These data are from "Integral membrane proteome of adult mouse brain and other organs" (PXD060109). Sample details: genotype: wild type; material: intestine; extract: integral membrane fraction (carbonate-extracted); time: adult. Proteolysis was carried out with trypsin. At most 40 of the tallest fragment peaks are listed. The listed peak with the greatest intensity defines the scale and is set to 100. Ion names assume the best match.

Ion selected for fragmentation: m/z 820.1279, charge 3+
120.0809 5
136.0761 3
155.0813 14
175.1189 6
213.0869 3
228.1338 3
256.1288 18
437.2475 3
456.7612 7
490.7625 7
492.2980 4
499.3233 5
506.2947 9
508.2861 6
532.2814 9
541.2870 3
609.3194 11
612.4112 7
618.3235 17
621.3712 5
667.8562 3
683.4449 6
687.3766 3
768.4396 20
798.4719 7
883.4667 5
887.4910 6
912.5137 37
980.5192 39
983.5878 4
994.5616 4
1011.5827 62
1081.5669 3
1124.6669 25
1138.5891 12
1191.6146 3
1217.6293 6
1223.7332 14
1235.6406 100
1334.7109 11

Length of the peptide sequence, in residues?
Its length is 23 residues.

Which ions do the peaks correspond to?
1235.64 → y11
1011.58 → b10
980.52 → y8
912.51 → b9
1124.67 → b11
768.44 → y6
256.13 → int(PGT)
618.32 → y11(2+)
155.08 → int(PG)
1223.73 → b12
1138.59 → y10
609.32 → y11-H2O(2+)
1334.71 → y12
506.29 → b10(2+)
532.28 → y9-H2O(2+)
490.76 → y8(2+)
612.41 → b6
456.76 → b9(2+)
798.47 → b8
1217.63 → y11-H2O
683.44 → b7
175.12 → y1
508.29 → y4
883.47 → y7
120.08 → immonium F
621.37 → y5
499.32 → b5
983.59 → a10
994.56 → b10-NH3
541.29 → y9(2+)
1081.57 → y9
437.25 → y3
136.08 → immonium Y
213.09 → int(PD)
667.86 → y12(2+)

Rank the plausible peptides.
{"KGTVLLADNVIVPGTPDFLAYVR": "secure"}

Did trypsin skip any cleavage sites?
1 missed: after K1.

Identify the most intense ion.
Identity of m/z 1235.6406: y11 - the last 11 residues (PGTPDFLAYVR), charge 1+.

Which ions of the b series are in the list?
b5, b6, b7, b8, b9, b10, b11 and b12.